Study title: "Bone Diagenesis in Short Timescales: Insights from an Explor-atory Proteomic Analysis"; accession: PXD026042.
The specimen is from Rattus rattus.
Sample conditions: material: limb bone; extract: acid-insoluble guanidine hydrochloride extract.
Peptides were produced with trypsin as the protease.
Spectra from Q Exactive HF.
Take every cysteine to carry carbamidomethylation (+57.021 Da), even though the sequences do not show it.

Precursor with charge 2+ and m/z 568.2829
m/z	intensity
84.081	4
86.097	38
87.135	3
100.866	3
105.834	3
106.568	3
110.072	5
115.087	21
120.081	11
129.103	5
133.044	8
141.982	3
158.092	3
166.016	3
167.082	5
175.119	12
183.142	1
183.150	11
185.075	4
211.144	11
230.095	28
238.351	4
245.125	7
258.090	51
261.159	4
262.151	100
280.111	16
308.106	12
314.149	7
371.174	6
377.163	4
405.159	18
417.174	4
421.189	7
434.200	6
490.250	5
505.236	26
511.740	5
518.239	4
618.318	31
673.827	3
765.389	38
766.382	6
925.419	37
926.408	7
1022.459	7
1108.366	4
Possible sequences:
#1 IPCFLAGDSR (confidence 99%)
Mods: only the fixed ones; Elemental formula: C49H78N14O15S; Monoisotopic mass: 1134.5492 Da; Error: +1.8 ppm; Backbone bonds with an ion: 8 of 9; Protein match: Eosinophil peroxidase (Epx, D3ZSY4); Protein positions: 369-378; Measured neutral mass: 1134.551 Da; Order not shown by the fragments: G7-D8
Peak annotations:
84.081	4	?
86.097	38	imm(L/I)
87.135	3	?
100.866	3	?
105.834	3	?
106.568	3	?
110.072	5	?
115.087	21	?
120.081	11	imm(F)
129.103	5	?
133.044	8	imm(C(cam))
141.982	3	?
158.092	3	y1-NH3
166.016	3	?
167.082	5	?
175.119	12	y1
183.142	1	?
183.150	11	a2
185.075	4	?
211.144	11	b2
230.095	28	internal-PC-CO
238.351	4	?
245.125	7	y2-NH3
258.090	51	internal-PC
261.159	4	internal-FL
262.151	100	y2
280.111	16	internal-CF-CO
308.106	12	internal-CF
314.149	7	?
371.174	6	b3
377.163	4	?
405.159	18	internal-PCF
417.174	4	y4-NH3
421.189	7	internal-CFL
434.200	6	y4
490.250	5	a4
505.236	26	y5
511.740	5	y9++
518.239	4	b4
618.318	31	y6
673.827	3	?
765.389	38	y7
766.382	6	?
925.419	37	y8
926.408	7	?
1022.459	7	?
1108.366	4	?